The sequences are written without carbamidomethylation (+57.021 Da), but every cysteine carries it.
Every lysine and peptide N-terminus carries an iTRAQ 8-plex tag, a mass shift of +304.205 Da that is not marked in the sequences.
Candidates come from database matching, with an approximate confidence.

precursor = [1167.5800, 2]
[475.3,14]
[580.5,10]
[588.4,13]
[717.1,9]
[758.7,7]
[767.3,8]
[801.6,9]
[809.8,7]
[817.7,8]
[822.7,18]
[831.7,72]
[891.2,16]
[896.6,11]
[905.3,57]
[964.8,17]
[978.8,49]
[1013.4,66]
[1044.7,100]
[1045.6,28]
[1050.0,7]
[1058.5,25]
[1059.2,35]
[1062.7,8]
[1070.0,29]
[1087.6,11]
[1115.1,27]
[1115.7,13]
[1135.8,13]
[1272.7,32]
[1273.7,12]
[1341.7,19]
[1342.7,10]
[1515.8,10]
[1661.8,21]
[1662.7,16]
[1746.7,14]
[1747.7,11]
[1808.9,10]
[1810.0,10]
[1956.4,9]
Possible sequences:
#1 GLLGRQDDLCTQFFCLS - almost certain, 99%
PTMs: only the fixed ones
Theoretical neutral mass: 2333.1451 Da
Backbone bonds with an ion: 13 of 16
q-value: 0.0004
From protein: Nucleolar complex protein 4 homolog (Noc4l, Q5I0I8)
Neutral mass: 2333.145 Da
Peak annotations:
- 475.3: b2
- 580.5: b8 2+
- 588.4: b3
- 717.1: b10 2+
- 767.3: b11 2+
- 801.6: b5
- 831.7: b12 2+
- 905.3: b13 2+
- 978.8: b14 2+
- 1044.7: b7
- 1045.6: b7 M+1
- 1058.5: b15 2+
- 1115.1: b16 2+
- 1272.7: b9
- 1273.7: b9 M+1
- 1515.8: b11-H2O
- 1661.8: b12
- 1662.7: b12 M+1
- 1746.7: y14
- 1747.7: y14 M+1
- 1808.9: b13
- 1810.0: b13 M+1

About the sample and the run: In terms of species, the sample is from Rattus rattus. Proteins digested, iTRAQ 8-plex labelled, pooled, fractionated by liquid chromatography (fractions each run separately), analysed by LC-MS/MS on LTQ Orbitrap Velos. Enzyme: trypsin. Precursors were fragmented using CID; instrument: LTQ Orbitrap Velos. Fragment masses are of low resolution, good to about 0.5 m/z.